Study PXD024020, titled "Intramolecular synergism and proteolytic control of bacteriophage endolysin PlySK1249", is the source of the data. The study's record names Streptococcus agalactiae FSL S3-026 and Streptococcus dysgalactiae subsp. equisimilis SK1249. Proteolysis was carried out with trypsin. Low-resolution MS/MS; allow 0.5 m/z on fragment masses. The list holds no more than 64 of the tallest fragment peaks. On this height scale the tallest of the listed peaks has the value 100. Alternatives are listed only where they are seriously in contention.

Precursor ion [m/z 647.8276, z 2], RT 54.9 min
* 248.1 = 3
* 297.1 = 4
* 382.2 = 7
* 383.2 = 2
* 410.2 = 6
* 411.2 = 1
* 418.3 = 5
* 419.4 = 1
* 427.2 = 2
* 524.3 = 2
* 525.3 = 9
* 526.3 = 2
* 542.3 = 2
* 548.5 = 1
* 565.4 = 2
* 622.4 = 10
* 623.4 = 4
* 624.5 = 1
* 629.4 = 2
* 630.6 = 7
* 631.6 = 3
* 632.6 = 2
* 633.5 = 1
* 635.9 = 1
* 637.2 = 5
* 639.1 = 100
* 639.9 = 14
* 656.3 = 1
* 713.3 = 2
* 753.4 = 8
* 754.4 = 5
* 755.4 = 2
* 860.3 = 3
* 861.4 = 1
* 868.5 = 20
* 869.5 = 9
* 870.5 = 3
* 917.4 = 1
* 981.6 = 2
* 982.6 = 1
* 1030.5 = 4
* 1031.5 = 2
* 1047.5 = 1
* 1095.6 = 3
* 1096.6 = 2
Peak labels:
248.1 → y2
297.1 → b3-NH3
410.2 → b4-NH3
411.2 → b4-NH3 iso1
418.3 → y4
419.4 → y4 iso1
427.2 → b4
524.3 → b5-H2O
525.3 → b5-NH3
526.3 → b5-NH3 iso1
542.3 → b5
565.4 → y5
622.4 → y6
623.4 → y6 iso1
639.1 → p-H2O²⁺
753.4 → y7
754.4 → y7 iso1
860.3 → b8-NH3
861.4 → b8-NH3 iso1
868.5 → y8
869.5 → y8 iso1
981.6 → y9
982.6 → y9 iso1
1030.5 → b10-NH3
1031.5 → b10-NH3 iso1
1047.5 → b10
1095.6 → y10
1096.6 → y10 iso1
First choice: QANIDMGFGITK 0.99
Modified residues: none
Monoisotopic mass: 1293.6387 Da
Precursor error: +1.5 ppm
Bond coverage: 8 of 11
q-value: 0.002
Neutral mass: 1293.641 Da
Cleavage: one end was not made by the enzyme
Stretches of unproven order: Q1-A2, G9-I10, T11-K12